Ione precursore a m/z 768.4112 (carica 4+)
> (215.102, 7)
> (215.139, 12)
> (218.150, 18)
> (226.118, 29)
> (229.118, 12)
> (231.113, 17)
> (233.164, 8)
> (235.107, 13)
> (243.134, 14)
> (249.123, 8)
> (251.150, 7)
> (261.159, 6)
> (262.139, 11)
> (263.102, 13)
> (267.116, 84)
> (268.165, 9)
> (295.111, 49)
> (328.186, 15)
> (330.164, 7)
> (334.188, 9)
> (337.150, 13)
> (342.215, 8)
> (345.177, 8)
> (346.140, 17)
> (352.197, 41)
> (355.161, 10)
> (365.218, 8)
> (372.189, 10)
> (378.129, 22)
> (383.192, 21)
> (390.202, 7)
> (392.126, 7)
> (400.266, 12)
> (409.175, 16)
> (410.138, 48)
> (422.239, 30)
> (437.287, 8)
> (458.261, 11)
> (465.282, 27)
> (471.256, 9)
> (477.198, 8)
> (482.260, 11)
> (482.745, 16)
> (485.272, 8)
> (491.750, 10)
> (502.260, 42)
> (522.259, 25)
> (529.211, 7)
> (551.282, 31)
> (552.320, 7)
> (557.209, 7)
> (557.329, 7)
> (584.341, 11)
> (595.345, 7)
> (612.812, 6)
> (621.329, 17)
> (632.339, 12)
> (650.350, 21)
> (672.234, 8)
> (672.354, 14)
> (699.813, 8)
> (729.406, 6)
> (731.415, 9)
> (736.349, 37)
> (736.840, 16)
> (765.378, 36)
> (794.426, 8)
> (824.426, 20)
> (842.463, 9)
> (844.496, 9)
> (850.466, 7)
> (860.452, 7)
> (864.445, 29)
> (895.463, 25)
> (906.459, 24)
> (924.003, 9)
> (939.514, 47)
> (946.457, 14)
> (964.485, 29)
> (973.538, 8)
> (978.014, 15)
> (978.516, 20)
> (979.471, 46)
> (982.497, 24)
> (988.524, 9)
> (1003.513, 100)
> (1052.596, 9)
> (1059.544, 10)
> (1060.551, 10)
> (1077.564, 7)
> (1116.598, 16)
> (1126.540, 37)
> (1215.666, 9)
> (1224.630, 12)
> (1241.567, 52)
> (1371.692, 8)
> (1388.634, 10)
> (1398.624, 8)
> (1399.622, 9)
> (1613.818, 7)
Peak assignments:
1003.51,y9
939.51,y9-CH4SO
502.26,y9²⁺
352.20,b3
736.35,y6
964.49,b11-H2O
465.28,b4
522.26,y4
895.46,b10
982.50,b11
906.46,y8
383.19,internal PGID
824.43,b9
978.52,b19²⁺+i
621.33,y5
409.18,y3
1116.60,y10
482.75,b11-H2O²⁺
978.01,b19²⁺
328.19,internal IDV
672.35,y6-CH4SO
1224.63,b13
215.14,b2
482.26,internal PGIDV
458.26,y4-CH4SO
262.14,y2
372.19,internal EGK(cam)
491.75,b11²⁺
988.52,y17²⁺
334.19,b3-H2O
842.46,y8-CH4SO
1215.67,y11
1052.60,y10-CH4SO
268.17,internal LPG
471.26,internal EGK(cam)V
924.00,y16²⁺
485.27,internal LEGK(cam)
345.18,y3-CH4SO
342.22,internal GK(cam)V
1371.69,b14
437.29,a4
1613.82,b16
557.33,y5-CH4SO
330.16,internal SLE
390.20,internal LEF
595.35,internal PGIDVL
850.47,y15²⁺
1077.56,b12-H2O
612.81,b13²⁺
729.41,y13²⁺
Proposed sequence: ITHISTGGGASLEFLEGK(cam)VLPGIDVLM(ox)DK
Confidence: 70%
Measured neutral mass: 3069.616 Da

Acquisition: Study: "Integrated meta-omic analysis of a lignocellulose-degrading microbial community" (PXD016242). Sample conditions: organism: SEM1b microbial consortium (Ruminiclostridium thermocellum, Coprothermobacter proteolyticus, Methanothermobacter thermautotrophicus and others); material: cells from culture; medium: spruce cellulose medium; time: 13 h. Digestion protease: trypsin. Which instrument and fragmentation? Q Exactive and HCD.